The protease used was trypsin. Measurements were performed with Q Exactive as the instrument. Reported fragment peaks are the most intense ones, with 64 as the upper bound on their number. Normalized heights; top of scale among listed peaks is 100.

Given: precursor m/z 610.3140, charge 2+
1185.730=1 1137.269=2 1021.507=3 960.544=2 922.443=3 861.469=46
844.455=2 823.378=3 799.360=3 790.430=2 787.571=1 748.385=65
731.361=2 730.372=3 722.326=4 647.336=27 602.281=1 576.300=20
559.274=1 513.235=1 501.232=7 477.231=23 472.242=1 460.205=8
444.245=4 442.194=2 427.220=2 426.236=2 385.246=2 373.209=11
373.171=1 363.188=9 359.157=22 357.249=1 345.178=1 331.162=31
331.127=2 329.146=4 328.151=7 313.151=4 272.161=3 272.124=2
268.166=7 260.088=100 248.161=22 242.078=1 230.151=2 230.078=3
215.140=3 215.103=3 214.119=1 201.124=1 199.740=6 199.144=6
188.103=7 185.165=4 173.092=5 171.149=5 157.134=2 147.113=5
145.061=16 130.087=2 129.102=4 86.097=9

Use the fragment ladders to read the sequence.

With m/z 610.3140 and charge 2+, the precursor has a neutral mass of 1218.613 Da.

For the y series, read from the C-terminus and start from water plus a proton (19.018):
y1 147.113: +128.095 = K
y2 248.161: +101.048 = T
y3 363.188: +115.027 = D
y4 477.231: +114.043 = N
y5 576.300: +99.069 = V
y6 647.336: +71.036 = A
y7 748.385: +101.049 = T
y8 861.469: +113.084 = L/I
y9 960.544: +99.075 = V
Step from the final y ion to the whole peptide (MH+): 259.08 = residues left unassigned

b fragments, read from the N-terminus, starting with one proton (1.007):
b2 145.061: +144.054 = a gap that could be G + S
b3 260.088: +115.027 = D
b4 359.157: +99.069 = V
b5 472.242: +113.085 = L/I

Putting the steps together: (144.054 Da)DVLTAVNDTK. This is not a full sequence. Each L may be isoleucine.

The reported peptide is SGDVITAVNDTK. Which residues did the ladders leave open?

SG weighs 144.053, for the gap of 144.054.
Total: 1218.609 Da calculated, 1218.613 Da from the precursor.

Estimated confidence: 0.99
Marked peaks:
86.097,Imm-L/I
129.102,y(1)-H2O
130.087,y(1)-NH3
145.061,b(2)
147.113,y(1)
173.092,int TA
214.119,int VN
215.103,int DV
215.140,int IT
230.078,int ND
230.151,y(2)-H2O
242.078,b(3)-H2O
248.161,y(2)
260.088,b(3)
272.124,int GDV
272.161,int TAV
329.146,int VND
331.127,int NDT
331.162,a(4)
345.178,y(3)-H2O
359.157,b(4)
363.188,y(3)
385.246,int VITA
444.245,a(5)
460.205,y(4)-NH3
472.242,b(5)
477.231,y(4)
559.274,y(5)-NH3
576.300,y(5)
647.336,y(6)
730.372,y(7)-H2O
731.361,y(7)-NH3
748.385,y(7)
861.469,y(8)
960.544,y(9)